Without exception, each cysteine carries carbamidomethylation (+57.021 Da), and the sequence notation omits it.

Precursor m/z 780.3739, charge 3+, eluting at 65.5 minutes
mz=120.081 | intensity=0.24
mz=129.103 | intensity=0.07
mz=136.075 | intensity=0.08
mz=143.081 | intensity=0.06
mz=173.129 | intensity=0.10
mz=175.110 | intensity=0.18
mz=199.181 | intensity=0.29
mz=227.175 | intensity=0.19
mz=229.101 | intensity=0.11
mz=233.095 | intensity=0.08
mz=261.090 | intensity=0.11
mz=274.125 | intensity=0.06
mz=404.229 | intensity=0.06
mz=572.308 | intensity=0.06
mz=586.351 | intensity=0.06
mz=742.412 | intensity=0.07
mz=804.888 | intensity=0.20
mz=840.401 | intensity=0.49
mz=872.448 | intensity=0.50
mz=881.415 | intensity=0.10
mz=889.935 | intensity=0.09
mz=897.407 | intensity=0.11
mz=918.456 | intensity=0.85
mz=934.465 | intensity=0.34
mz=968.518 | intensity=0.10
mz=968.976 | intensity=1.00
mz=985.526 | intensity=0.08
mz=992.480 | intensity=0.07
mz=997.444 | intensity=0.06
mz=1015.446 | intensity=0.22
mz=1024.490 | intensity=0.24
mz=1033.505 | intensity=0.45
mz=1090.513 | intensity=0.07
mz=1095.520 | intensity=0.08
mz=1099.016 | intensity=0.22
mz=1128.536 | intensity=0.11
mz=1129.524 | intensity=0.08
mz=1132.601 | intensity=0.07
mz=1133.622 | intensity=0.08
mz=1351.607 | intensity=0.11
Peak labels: y7 at 897.41; y11 at 1351.61; y13++ at 804.89; y14++ at 840.40; y15++ at 889.94; y16++ at 918.46; y17++ at 968.98; y18++ at 1033.51; y19++ at 1099.02; b2 at 143.08; b3 at 274.13; y15-NH3++ at 881.42; y18-H2O++ at 1024.49; y19-NH3++ at 1090.51; int ME-CO at 233.10; int ME at 261.09; imm. Y at 136.08
Assignment: AAMETGVATRPIEDMEAYLDR - 0.90
Elemental formula: C98H159N27O35S2
Monoisotopic mass: 2338.0933 Da
Mass error: +2.8 ppm
Matched intensity: 57%
Backbone bonds with an ion: 9 of 20
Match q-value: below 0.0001
From protein: MaeB, NADP-dependent malic enzyme (maeB, Q57DB2)
Protein's organism: Brucella abortus
Measured neutral mass: 2338.100 Da
Order taken from the database: T9-R10, P11-D14, M15-R21

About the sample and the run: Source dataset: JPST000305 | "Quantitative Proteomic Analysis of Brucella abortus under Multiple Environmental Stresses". The sample is from Brucella abortus. Brucella abortus was exposed for 3 h to seven single stresses (serum, nutrient starvation, acid/heat/salt/osmotic, peroxide/nitric oxide, oxygen deficiency, iron limitation, polymyxin B) and a combined multi-stress, then compared with a control grown in tryptic soy broth. Label-free proteomics quantified the proteome changes, with two biological and two technical replicates per condition. The protein sample was treated with trypsin for digestion. Instrument of acquisition: Q Exactive.